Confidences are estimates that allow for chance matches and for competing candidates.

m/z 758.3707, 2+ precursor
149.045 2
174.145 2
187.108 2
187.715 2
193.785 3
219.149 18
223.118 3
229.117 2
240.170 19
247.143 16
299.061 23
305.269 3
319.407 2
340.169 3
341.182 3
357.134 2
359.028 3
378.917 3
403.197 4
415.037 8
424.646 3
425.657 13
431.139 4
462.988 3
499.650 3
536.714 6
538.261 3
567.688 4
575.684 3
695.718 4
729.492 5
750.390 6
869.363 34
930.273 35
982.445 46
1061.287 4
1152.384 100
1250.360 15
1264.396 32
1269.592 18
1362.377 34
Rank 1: VFSSIISEDFSER
Estimated confidence: 90%
Modified residues: none | Molecular formula: C67H102N16O24 | Intensity explained: 28% | Bond coverage: 4 of 12 | Taxon: Mus musculus | Observed mass: 1514.727 Da
Explained peaks: a(2) at 219.149; b(2) at 247.143; b(4)-H2O at 403.197; y(4) at 538.261; y(7) at 869.363; y(8) at 982.445; y(11) at 1269.592

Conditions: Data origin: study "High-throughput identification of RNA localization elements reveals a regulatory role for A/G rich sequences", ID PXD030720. Sampled organism(s): Mus musculus. Sample details: material: RNA pull-down eluate from differentiated neuronal cell lysate; extract: desthiobiotinylated RNA affinity purification. Protein cleavage by trypsin. The data come from Q Exactive HF. Multiply charged fragments may be listed at their singly charged m/z, since the data were charge-deconvoluted.